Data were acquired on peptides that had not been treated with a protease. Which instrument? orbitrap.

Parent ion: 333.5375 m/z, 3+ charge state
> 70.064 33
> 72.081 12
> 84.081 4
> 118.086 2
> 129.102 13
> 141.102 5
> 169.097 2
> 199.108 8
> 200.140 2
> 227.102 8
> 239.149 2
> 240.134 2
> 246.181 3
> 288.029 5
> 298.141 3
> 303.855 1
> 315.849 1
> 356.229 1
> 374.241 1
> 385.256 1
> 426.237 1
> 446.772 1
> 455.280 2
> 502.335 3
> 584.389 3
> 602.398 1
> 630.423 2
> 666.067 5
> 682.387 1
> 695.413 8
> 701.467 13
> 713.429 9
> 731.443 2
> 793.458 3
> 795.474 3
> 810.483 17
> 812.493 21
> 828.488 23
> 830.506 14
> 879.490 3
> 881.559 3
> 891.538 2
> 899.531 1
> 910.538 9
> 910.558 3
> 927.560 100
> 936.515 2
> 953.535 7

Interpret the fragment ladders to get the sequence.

The precursor sits at m/z 333.5375 with charge 3+, so the neutral mass is 997.591 Da.

For the y series, read from the C-terminus and start from water plus a proton (19.018):
y1 118.086: +99.068 = V
y2 246.181: +128.095 = K
y3 374.241: +128.060 = Q
y4 502.335: +128.094 = K
y5 630.423: +128.088 = K
y6 701.467: +71.044 = A
y7 830.506: +129.039 = E
y8 927.560: +97.054 = P
MH+ minus the last y ion: 71.04 = A

Here is the b series, read from the N-terminus and starting from a proton (1.007):
b2 169.097: +168.090 = possibly A + P (order not shown)
b3 298.141: +129.044 = E

The match is the peptide APEAKKQKV. Its calculated mass is 997.592 Da.

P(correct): 99%
What each peak is: {"imm. P": 70.06, "imm. V": 72.08, "imm. K-NH3": 84.08, "y1": 118.09, "a2": 141.10, "b2": 169.10, "PE-CO internal": 199.11, "AK internal": 200.14, "PE internal": 227.10, "b5-H2O++": 240.13, "y2": 246.18, "b3": 298.14, "y3-H2O": 356.23, "y3": 374.24, "KKQ internal": 385.26, "PEAK internal": 426.24, "y8-H2O++": 455.28, "y4": 502.34, "y5": 630.42, "PEAKKQ internal": 682.39, "y6": 701.47, "y7-H2O": 812.49, "y7": 830.51, "y8-NH3": 910.54, "y8": 927.56}